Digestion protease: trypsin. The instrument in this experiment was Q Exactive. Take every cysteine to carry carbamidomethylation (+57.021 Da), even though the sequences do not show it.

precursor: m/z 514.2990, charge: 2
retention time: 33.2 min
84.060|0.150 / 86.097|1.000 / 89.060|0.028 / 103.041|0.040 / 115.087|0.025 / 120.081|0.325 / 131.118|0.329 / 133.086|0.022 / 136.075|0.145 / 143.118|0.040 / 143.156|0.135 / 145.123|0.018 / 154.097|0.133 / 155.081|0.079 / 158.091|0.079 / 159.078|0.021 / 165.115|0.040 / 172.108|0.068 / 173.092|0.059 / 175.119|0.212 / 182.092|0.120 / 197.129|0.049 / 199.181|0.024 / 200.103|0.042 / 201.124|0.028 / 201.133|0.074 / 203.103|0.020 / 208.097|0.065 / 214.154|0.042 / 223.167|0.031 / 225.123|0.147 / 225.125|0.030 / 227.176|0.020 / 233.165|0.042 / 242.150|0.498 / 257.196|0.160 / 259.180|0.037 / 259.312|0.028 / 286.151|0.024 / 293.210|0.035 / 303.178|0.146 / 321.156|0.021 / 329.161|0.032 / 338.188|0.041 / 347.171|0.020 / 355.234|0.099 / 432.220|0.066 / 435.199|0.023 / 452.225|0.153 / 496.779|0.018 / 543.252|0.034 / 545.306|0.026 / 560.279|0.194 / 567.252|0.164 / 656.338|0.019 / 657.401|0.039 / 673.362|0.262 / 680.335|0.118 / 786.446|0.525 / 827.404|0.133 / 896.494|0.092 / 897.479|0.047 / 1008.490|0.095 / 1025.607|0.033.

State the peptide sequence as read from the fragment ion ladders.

Converting the precursor at m/z 514.2990 (2+) to neutral mass gives 1026.583 Da.

y series from the C-terminal end, starting value H2O + H+ (19.018):
y1 175.119: +156.101 = R
y2 303.178: +128.059 = Q
y3 432.220: +129.042 = E
y4 560.279: +128.059 = Q
y5 673.362: +113.083 = L/I
y6 786.446: +113.084 = L/I
Step from the final y ion to the whole peptide (MH+): 241.14 = possibly L/I + Q (order not shown)

Take a proton (1.007) as the start and read the b series from the N-terminus:
b2 242.150: +241.143 = possibly L/I + Q (order not shown)
b3 355.234: +113.084 = L/I

That gives <241.143>LLQEQR; these steps do not settle the rest. I and L are not distinguished.

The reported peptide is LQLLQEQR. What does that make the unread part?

241.143: LQ, 241.143 by calculation
Peptide mass: 1026.582 Da (calculated).

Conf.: 99%
Peak annotations: 175.119 is y1; 303.178 is y2; 432.220 is y3; 560.279 is y4; 673.362 is y5; 786.446 is y6; 242.150 is b2; 355.234 is b3; 158.091 is y1-NH3; 286.151 is y2-NH3; 543.252 is y4-NH3; 656.338 is y5-NH3; 896.494 is y7-H2O; 897.479 is y7-NH3; 225.123 is b2-NH3; 214.154 is a2; 199.181 is int LL-CO; 227.176 is int LL; 86.097 is imm L/I
Likely also present: QAFLDNYR [z=2] - 200.103 is b2; 347.171 is b3; 452.225 is y3; 567.252 is y4; 680.335 is y5; 827.404 is y6